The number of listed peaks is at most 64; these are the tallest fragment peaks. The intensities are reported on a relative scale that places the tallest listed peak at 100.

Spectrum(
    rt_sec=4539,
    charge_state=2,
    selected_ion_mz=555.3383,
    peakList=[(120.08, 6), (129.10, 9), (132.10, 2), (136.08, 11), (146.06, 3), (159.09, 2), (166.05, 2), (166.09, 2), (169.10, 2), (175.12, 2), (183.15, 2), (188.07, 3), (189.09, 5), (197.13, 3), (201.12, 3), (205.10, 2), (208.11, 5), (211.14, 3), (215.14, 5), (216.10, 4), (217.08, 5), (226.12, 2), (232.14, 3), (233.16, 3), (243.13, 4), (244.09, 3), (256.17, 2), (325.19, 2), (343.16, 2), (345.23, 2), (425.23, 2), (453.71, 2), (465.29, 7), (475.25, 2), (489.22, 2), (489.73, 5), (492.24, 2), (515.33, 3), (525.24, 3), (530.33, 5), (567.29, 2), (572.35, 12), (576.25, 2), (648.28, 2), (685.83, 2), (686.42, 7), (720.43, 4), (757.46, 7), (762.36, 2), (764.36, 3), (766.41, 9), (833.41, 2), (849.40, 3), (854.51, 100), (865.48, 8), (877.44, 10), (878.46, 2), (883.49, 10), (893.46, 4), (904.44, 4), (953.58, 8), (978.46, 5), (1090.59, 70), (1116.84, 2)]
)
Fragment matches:
854.51: y8
129.10: a2
953.58: y9
686.42: y6
757.46: y7
530.33: y4
256.17: b3
226.12: PAG internal
175.12: y1
325.19: VPAG internal
Plausible peptides:
  GVVPAGVILER: 99%
PTMs: none
Mass error: +1.4 ppm
Protein: Mediator of DNA damage checkpoint protein 1 (MDC1, Q14676)
Location: 281-291
Neutral mass: 1108.662 Da

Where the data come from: The sample derives from Homo sapiens. Sample conditions: material: primary tumor tissue (colon); clinical group: colorectal adenocarcinoma; extract: HLA class I peptides (W6/32 immunoprecipitation). Take into account that no protease digestion was applied to these peptides. Analysis was carried out on Orbitrap Ascend.